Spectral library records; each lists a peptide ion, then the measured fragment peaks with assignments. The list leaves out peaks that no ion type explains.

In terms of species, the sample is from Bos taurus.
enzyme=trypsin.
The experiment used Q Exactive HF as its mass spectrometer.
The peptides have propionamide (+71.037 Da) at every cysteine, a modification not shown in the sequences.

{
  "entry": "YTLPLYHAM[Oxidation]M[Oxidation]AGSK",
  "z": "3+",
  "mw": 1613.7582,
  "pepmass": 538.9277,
  "mz_values": [129.102,130.087,136.076,147.113,183.149,187.144,211.144,215.139,217.119,234.145,237.124,247.108,265.118,291.167,301.130,360.194,362.203,374.207,400.691,413.195,432.689,482.223,514.221,570.763,587.290,592.278,610.285,619.289,643.830,663.312,675.832,726.354,727.311,800.370,864.370],
  "intensity_values": [18,7,100,14,21,13,27,4,4,5,39,37,23,4,6,9,4,9,6,7,6,12,15,8,56,5,4,51,15,12,11,4,10,12,11],
  "ann": ["y1-H2O","y1-NH3","immonium Y","y1","internal LP-CO","internal TL-CO","internal LP","internal TL","y2-NH3","y2","a2","b2-H2O","b2","y3","internal YH","b3-H2O","y4","internal PLY","y8-CH4SO++","y11+++","y8++","y9-CH4SO++","y9++","y10++","y11-CH4SO++","y6-CH4SO","y11-H2O++","y11++","y12-CH4SO++","y7-CH4SO","y12++","y13++","y7","y8-CH4SO","y8"]
}
Conf.: 99%